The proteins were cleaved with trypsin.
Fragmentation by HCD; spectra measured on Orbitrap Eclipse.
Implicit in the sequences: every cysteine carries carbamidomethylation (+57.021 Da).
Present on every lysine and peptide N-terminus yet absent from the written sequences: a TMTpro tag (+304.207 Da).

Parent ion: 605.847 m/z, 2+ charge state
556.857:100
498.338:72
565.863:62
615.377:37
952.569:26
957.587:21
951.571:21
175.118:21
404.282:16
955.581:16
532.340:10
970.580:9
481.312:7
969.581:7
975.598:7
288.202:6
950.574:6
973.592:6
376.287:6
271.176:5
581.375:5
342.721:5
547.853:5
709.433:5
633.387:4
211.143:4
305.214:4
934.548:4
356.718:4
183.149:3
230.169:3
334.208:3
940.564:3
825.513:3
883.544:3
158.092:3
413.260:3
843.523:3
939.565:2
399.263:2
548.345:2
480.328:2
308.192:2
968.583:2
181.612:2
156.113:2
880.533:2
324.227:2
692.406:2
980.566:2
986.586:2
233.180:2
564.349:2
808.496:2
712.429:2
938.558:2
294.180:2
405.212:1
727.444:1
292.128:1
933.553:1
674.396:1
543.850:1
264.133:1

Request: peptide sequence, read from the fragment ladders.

The precursor has m/z 605.847 and charge 2+, which gives a neutral mass of 1209.679 Da.

y ladder from the C-terminus, baseline water + proton = 19.018:
y1 175.118: +156.100 = R
y2 288.202: +113.084 = L/I
y4 498.338: +210.136 = a gap (could be L/I + P, in either order)
From the final y ion to the whole peptide (MH+): 712.35 = an unresolved gap

b-ion series, N-terminus onward, starting at 1.007 (a proton):
b1 404.282: +403.275 = V with the terminal +304.21
b2 532.340: +128.058 = Q

Joining the ladders at b 532.340 and y 498.338: 181.02 = T(+79.97)

Result: VQT[Phospho]{210.136}LR, incomplete where a mass is shown. Each L may be isoleucine.

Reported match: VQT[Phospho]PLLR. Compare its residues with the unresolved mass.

210.136: PL, 210.137 by calculation
Peptide mass: 1209.681 Da (calculated).

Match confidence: 99%
Peak annotations:
- 175.118: y1
- 288.202: y2
- 498.338: y4
- 404.282: b1
- 532.340: b2
- 158.092: y1-NH3
- 271.176: y2-NH3
- 480.328: y4-H2O
- 481.312: y4-NH3
- 581.375: y5-H3PO4
- 709.433: y6-H3PO4
- 615.377: b3-H3PO4
- 712.429: b4-H3PO4
- 825.513: b5-H3PO4
- 376.287: a1
- 556.857: precursor-H3PO4^2
- 183.149: int(PL-CO)
- 211.143: int(PL)
- 324.227: int(PLL)
- 305.214: intact tag